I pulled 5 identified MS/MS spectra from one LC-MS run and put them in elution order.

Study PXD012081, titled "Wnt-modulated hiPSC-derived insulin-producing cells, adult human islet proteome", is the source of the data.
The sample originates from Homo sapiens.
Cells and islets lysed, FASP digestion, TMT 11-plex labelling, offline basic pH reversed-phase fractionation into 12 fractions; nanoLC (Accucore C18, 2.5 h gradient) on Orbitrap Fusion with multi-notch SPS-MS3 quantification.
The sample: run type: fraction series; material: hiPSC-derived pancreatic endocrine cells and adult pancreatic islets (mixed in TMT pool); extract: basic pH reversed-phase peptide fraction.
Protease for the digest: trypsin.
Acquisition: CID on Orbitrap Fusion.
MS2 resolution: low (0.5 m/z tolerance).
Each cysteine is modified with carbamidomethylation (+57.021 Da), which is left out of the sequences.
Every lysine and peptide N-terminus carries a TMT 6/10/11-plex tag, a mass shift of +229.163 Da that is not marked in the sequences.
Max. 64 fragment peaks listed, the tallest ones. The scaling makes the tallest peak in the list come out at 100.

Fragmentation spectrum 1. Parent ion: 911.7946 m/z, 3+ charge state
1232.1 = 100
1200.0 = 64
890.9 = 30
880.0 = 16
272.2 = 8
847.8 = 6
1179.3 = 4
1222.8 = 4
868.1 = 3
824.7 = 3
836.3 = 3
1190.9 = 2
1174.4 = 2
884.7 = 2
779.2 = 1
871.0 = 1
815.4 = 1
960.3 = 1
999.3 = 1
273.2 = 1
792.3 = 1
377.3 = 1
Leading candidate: M[+15.9949]PTQSEEEKLSPSPTTEDPR - 0.90
Modifications: oxidation on M1
Calculated monoisotopic mass: 2732.3580 Da
Cleavages seen: 5 of 19
Precursor neutral mass: 2732.362 Da
Annotated peaks: 1232.1 is b(18)(2+) | 272.2 is y(2) | 1179.3 is y(19)(2+) | 1222.8 is b(18)-18(2+) | 868.1 is b(11)(2+) | 824.7 is b(10)(2+) | 815.4 is y(7) | 377.3 is b(1)

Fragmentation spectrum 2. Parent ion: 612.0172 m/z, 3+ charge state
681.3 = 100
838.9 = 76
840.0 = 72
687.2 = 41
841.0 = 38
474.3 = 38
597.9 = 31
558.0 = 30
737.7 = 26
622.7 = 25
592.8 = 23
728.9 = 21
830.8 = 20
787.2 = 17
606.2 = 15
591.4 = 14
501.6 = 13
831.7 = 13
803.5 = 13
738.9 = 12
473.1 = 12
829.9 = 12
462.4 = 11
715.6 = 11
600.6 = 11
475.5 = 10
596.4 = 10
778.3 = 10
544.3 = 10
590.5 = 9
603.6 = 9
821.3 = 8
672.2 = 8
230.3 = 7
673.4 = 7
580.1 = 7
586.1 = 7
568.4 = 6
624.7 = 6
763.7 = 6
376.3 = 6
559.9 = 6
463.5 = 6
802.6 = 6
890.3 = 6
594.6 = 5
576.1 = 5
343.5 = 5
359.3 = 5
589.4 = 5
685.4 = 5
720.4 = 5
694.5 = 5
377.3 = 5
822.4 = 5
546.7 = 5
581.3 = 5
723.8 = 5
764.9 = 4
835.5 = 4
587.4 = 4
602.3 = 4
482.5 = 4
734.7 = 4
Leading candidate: EDLKGLEETVSR - 0.99
Modifications: only the fixed ones
Calculated monoisotopic mass: 1833.0249 Da
Cleavages seen: 11 of 11
Precursor neutral mass: 1833.030 Da
Annotated peaks: 681.3 is y(10)(2+) | 687.2 is b(8)(2+) | 474.3 is b(2) | 558.0 is b(6)(2+) | 737.7 is b(9)(2+) | 622.7 is b(7)(2+) | 830.8 is b(11)(2+) | 787.2 is b(10)(2+) | 606.2 is precursor-18(3+) | 591.4 is y(5) | 501.6 is b(5)(2+) | 473.1 is b(4)(2+) | 462.4 is y(4) | 475.5 is b(2)+i | 624.7 is y(9)(2+) | 359.3 is b(1) | 720.4 is y(6) | 587.4 is b(3)

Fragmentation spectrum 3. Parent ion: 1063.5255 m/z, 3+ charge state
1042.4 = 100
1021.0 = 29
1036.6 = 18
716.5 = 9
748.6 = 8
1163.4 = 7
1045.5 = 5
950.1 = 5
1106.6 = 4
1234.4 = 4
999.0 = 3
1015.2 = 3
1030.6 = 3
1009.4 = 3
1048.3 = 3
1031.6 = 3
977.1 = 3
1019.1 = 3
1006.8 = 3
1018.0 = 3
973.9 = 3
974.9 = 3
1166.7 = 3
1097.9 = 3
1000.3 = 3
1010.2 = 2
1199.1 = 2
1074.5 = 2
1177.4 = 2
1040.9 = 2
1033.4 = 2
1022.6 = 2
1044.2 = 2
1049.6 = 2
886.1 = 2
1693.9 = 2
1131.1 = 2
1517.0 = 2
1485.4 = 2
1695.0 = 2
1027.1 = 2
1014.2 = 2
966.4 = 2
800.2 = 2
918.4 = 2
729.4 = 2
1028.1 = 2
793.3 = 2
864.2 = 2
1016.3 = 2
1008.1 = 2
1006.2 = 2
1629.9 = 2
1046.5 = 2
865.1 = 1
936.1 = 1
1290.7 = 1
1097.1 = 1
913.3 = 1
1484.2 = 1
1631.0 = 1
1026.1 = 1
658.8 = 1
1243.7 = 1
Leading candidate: NEM[+15.9949]NCKEDQFQLSLLAAM[+15.9949]GNTQR - 0.90
Modifications: oxidation on M3 and oxidation on M18
Calculated monoisotopic mass: 3187.5466 Da
Cleavages seen: 4 of 22
Precursor neutral mass: 3187.555 Da
Annotated peaks: 716.5 is b(4)-18 | 748.6 is b(8)(2+) | 950.1 is b(11)(2+) | 1106.6 is b(14)(2+) | 886.1 is b(10)(2+) | 1693.9 is y(15) | 1695.0 is y(15)+i | 1290.7 is y(12)

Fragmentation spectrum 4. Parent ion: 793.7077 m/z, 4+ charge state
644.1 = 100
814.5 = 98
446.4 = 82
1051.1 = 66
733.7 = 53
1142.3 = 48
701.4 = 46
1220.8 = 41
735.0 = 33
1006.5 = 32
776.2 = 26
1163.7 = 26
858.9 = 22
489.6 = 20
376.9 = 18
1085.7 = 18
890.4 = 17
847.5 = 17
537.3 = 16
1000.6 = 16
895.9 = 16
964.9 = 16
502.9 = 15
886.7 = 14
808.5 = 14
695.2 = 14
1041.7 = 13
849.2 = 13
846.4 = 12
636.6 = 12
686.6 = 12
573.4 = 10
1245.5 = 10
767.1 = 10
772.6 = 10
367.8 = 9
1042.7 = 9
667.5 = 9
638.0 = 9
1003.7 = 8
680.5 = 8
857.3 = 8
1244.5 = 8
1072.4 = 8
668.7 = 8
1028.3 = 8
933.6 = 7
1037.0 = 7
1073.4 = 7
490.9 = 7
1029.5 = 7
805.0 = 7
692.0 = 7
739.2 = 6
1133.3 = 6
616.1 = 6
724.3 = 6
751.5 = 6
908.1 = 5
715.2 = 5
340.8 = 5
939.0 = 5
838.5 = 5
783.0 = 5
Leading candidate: SKTDLPEEKPDATPQNPFLK - 0.99
Modifications: only the fixed ones
Calculated monoisotopic mass: 3170.7999 Da
Cleavages seen: 8 of 19
Precursor neutral mass: 3170.802 Da
Annotated peaks: 733.7 is y(4) | 858.9 is b(9)(2+) | 489.6 is y(2) | 847.5 is y(5) | 964.9 is b(11)(2+) | 1041.7 is b(13)-18(2+) | 846.4 is b(17)(3+) | 636.6 is y(3) | 1003.7 is b(5) | 1037.0 is y(14)(2+)

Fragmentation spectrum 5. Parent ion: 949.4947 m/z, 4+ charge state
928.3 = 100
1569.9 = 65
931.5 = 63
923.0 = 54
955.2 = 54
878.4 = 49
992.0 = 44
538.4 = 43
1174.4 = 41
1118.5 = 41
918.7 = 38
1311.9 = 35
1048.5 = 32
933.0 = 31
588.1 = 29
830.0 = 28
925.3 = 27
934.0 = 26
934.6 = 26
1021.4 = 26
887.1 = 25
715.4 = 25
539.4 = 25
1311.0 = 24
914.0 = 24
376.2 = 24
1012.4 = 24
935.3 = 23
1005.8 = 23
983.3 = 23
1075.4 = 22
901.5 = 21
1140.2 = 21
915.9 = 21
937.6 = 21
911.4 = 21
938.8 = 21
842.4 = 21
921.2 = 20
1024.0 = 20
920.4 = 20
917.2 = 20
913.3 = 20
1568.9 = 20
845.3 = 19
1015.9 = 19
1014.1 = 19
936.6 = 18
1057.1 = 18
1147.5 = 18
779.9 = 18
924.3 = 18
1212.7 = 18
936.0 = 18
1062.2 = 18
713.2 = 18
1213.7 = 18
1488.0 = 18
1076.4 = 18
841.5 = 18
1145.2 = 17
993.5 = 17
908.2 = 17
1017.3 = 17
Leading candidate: KTEEEVPEEELDPEERDNFLQQLYK - 0.99
Modifications: only the fixed ones
Calculated monoisotopic mass: 3793.9507 Da
Cleavages seen: 11 of 24
Precursor neutral mass: 3793.950 Da
Annotated peaks: 928.3 is b(4)-18 | 955.2 is y(13)(2+) | 538.4 is b(5)(2+) | 1174.4 is b(6) | 830.0 is b(10)(2+) | 1021.4 is y(6) | 1311.0 is y(19)(2+) | 376.2 is y(1) | 1012.4 is y(14)(2+) | 1005.8 is b(21)(3+) | 983.3 is b(13)-18(2+) | 1075.4 is b(5) | 1057.1 is b(14)(2+) | 713.2 is y(15)(3+) | 1076.4 is b(5)+i | 993.5 is y(22)(3+) | 908.2 is y(5)